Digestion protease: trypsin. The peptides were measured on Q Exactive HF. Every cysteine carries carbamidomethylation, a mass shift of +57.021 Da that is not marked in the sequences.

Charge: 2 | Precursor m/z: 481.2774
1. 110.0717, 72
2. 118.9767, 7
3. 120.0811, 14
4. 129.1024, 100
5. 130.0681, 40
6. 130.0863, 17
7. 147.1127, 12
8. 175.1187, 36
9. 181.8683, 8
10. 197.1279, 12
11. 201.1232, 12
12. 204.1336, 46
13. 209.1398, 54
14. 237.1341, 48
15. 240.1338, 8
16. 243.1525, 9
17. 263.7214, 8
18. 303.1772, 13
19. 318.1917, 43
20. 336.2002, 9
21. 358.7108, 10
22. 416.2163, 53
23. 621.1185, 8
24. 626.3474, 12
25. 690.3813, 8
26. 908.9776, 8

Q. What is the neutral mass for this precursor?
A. The expression (m/z − 1.00728) × 2 evaluates to 960.540 Da.

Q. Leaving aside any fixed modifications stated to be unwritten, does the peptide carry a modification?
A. None.

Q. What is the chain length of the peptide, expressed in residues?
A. Residue count: 9.

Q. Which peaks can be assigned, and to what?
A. 147.1127 y1+ | 204.1336 y2+ | 416.2163 y4+ | 626.3474 y6+ | 237.1341 b2+ | 336.2002 b3+ | 129.1024 y1-H2O+ | 130.0863 y1-NH3+ | 318.1917 b3-H2O+ | 209.1398 a2+ | 197.1279 internal VP | 110.0717 H immonium

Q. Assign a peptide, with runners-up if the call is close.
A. HVVPLPDGK [near certain]

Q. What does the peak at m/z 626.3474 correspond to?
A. mz=626.3474; ion=y6+; description=the last 6 residues (PLPDGK), charge 1+

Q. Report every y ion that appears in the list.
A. y1, y2, y4 and y6.

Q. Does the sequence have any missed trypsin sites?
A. No, none.